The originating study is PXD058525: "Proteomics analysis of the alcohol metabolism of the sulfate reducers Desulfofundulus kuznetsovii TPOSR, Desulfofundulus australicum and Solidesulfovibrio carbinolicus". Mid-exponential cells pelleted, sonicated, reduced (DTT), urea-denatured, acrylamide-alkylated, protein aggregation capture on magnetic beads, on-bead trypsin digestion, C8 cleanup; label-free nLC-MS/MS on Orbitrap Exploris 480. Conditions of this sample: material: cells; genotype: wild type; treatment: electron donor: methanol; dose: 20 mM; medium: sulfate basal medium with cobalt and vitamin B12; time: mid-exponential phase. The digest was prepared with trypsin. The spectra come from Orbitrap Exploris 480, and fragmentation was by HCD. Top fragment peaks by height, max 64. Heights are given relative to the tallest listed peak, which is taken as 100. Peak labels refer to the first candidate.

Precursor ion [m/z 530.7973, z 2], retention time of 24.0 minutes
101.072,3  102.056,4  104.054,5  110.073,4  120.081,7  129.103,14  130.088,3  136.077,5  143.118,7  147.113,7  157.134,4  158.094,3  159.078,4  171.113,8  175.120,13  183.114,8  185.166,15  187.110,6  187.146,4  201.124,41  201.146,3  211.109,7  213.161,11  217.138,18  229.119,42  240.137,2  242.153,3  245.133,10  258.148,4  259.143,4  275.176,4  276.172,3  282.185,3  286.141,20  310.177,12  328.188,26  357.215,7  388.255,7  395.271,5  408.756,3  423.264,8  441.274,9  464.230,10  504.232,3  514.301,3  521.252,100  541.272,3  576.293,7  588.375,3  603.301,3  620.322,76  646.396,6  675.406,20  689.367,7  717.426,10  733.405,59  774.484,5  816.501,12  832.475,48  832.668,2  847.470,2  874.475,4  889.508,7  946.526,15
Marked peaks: y5 at 521.252, y6 at 620.322, y7 at 733.405, y8 at 832.475, b2 at 229.119, a2 at 201.124, b3 at 328.188, int VL-CO at 185.166, y1 at 175.120, b3-H2O at 310.177, int VL at 213.161, y4 at 464.230, b4 at 441.274, b4-H2O at 423.264, b2-H2O at 211.109, imm M at 104.054, y2-NH3 at 259.143, a1 at 102.056, y6-NH3 at 603.301, y1-NH3 at 158.094
Candidate peptides:
1) EVVLVGGMTR: 0.99
Monoisotopic mass: 1059.5747 Da
Precursor mass error: +5.1 ppm
Matched intensity: 63%
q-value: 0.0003